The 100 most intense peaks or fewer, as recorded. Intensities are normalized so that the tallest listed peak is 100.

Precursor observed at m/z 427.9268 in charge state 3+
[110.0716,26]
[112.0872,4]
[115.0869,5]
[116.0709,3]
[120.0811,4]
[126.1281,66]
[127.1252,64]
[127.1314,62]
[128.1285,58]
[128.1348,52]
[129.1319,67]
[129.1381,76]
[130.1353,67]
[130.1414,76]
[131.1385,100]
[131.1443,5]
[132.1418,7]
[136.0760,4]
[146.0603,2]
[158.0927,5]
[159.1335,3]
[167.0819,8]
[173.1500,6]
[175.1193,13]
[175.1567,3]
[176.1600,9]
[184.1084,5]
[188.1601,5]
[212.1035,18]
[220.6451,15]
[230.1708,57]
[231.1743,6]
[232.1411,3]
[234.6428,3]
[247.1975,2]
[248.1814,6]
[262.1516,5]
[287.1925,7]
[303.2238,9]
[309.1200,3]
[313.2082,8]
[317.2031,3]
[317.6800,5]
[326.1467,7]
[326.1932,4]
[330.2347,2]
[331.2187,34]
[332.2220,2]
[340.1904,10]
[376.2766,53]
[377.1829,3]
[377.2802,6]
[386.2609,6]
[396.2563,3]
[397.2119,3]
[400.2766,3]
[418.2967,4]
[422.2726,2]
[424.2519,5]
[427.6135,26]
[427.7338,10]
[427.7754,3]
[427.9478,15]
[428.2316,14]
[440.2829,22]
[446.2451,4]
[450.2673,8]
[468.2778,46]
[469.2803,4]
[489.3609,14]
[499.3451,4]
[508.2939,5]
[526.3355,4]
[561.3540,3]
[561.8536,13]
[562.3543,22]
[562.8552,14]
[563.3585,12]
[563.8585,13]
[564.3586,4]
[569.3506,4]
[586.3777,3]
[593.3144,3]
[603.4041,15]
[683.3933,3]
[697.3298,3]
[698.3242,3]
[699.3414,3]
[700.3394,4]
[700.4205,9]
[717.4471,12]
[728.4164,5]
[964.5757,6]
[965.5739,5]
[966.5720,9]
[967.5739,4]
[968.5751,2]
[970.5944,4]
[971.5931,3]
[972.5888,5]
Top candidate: (+229.16)-THPNNIK(+229.16) 99%
Modifications: a TMT 6/10/11-plex tag on the N-terminus and a TMT 6/10/11-plex tag on K7
Formula: C51[13C]8H98N14[15N]2O15
Calculated monoisotopic mass: 1280.7607 Da
Explained intensity: 73%
Cleavages seen: 6 of 6
From protein: ATP synthase subunit gamma, mitochondrial (ATP3, P38077)
Taxon: Saccharomyces cerevisiae
Precursor neutral mass: 1280.759 Da
Residues the ladder does not order: none
Fragment matches:
376.2766 y(1)
489.3609 y(2)
603.4041 y(3)
717.4471 y(4)
331.2187 b(1)
468.2778 b(2)
234.6428 b(2)++
340.1904 b(4)++
397.2119 b(5)++
586.3777 y(3)-NH3
700.4205 y(4)-NH3
450.2673 b(2)-H2O
303.2238 a(1)
440.2829 a(2)
184.1084 internal PN-CO
212.1035 internal PN
326.1467 internal PNN
110.0716 immonium H
230.1708 intact tag
126.1281 reporter
127.1252 reporter
127.1314 reporter
128.1285 reporter
128.1348 reporter
129.1319 reporter
129.1381 reporter
130.1353 reporter
130.1414 reporter
131.1385 reporter
131.1443 reporter
132.1418 reporter 13C
231.1743 intact tag 13C
332.2220 b(1) 13C
377.2802 y(1) 13C
469.2803 b(2) 13C

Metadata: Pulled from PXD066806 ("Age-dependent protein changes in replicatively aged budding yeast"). The sample comes from Saccharomyces cerevisiae. Experimental condition: strain: BY4743 (diploid); material: isolated nuclei. The proteins had been digested by trypsin. Acquired on Q Exactive.